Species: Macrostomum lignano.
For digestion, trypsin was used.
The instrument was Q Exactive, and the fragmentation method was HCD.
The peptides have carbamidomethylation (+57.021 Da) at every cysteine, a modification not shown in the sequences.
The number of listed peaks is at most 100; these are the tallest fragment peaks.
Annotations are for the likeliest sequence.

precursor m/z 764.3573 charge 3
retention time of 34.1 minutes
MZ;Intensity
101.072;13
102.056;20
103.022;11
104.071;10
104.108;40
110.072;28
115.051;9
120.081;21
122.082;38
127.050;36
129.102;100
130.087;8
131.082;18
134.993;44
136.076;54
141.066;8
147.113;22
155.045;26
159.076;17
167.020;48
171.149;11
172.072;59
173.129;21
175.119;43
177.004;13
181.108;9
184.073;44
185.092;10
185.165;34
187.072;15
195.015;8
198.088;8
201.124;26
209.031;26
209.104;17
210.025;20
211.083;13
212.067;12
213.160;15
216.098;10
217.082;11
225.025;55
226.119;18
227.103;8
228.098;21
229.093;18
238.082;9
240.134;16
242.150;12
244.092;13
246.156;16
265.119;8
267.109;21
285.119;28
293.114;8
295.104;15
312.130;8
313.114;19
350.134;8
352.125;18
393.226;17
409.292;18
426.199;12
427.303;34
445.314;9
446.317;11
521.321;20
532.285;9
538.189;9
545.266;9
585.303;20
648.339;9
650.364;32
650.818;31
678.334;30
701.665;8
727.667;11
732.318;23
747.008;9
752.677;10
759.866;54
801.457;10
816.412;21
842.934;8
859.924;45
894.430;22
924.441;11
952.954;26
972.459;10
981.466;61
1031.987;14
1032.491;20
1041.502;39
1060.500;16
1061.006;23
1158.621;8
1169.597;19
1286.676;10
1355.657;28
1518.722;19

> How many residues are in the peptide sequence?
Number of residues: 21.

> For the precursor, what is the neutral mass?
In daltons, 2290.050, from (m/z − 1.00728) × 3.

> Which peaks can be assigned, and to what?
mz,ion
175.119,y1
246.156,y2
393.226,y3
521.321,y4
650.364,y5
894.430,y7
1041.502,y8
1169.597,y9
585.303,y9^2
1355.657,y11
678.334,y11^2
1518.722,y12
759.866,y12^2
816.412,y13^2
859.924,y14^2
924.441,y15^2
952.954,y16^2
981.466,y17^2
1031.987,y18^2
1060.500,y19^2
172.072,b2
229.093,b3
972.459,y17-H2O^2
155.045,b2-NH3
211.083,b3-H2O
212.067,b3-NH3
312.130,b4-H2O
313.114,b4-NH3
198.088,int GTG-H2O
216.098,int GTG
244.092,int GGE
350.134,int YGE
102.056,immonium E
120.081,immonium F
136.076,immonium Y
1032.491,y18^2 M+1
1061.006,y19^2 M+1

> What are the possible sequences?
GNGTGGESIYGEKFEDEKFAR [0.99]

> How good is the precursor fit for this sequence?
Since the calculated m/z is 764.3573, the error works out to -0.1 ppm.

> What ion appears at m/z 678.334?
m/z 678.334, ion y11^2, the last 11 residues (GEKFEDEKFAR), charge 2+.